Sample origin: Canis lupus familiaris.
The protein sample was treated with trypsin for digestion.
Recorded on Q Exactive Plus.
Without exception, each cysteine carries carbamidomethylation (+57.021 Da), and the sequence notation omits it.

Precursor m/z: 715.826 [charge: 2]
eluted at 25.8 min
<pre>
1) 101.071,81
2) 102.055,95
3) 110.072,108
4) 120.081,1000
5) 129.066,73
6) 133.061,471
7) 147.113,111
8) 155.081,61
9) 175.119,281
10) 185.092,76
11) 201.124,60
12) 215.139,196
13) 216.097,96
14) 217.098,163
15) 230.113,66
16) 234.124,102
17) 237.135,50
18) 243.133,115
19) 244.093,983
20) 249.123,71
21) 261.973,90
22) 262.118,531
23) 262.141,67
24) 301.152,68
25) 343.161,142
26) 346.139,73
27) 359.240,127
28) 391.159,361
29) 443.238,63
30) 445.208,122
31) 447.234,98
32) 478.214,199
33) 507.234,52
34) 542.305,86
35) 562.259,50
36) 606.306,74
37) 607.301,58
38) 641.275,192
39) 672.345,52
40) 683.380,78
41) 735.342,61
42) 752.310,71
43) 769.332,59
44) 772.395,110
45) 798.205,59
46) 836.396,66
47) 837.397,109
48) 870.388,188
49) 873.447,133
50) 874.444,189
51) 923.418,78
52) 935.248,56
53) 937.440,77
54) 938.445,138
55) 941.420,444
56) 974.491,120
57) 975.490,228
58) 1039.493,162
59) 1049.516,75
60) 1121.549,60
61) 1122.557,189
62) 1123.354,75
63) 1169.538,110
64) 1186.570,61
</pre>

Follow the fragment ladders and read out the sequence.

The neutral mass of the precursor (m/z 715.826, 2+) is 1429.637 Da.

Take water plus a proton (19.018) as the start and read the y series from the C-terminus:
y1 147.113: +128.095 = K
y2 262.141: +115.028 = D
y4 478.214: +216.073 = tentatively D + T, or E + S, order unknown
y5 641.275: +163.061 = Y
y6 769.332: +128.057 = Q
y7 870.388: +101.056 = T
y8 941.420: +71.032 = A
y10 1169.538: +228.118 = tentatively D + L/I, or E + V, order unknown
Going from the last y ion to the whole peptide (MH+): 261.11 = tentatively F + N, order unknown

From a start of one proton (1.007), the b ions read from the N-terminal end:
b2 262.118: +261.111 = tentatively F + N, order unknown
b3 391.159: +129.041 = E

From b 391.159, y 941.420 and the neutral mass: 99.07 = V

Reading, N- to C-terminus: [261.111 Da]EVATQY[216.073 Da]DK (unresolved stretches are given as masses).

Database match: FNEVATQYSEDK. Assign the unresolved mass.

- FN: calculated 261.111, observed 261.111
- SE: calculated 216.075, observed 216.073
Total: 1429.636 Da calculated, 1429.637 Da from the precursor.

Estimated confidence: high, 99%
Peak identities: 101.071 -> immonium Q; 102.055 -> immonium E; 120.081 -> immonium F; 147.113 -> y1; 234.124 -> a2; 262.118 -> b2; 262.141 -> y2; 301.152 -> int(ATQ); 343.161 -> int(NEV); 391.159 -> b3; 478.214 -> y4; 641.275 -> y5; 752.310 -> y6-NH3; 769.332 -> y6; 870.388 -> y7; 923.418 -> y8-H2O; 941.420 -> y8; 1169.538 -> y10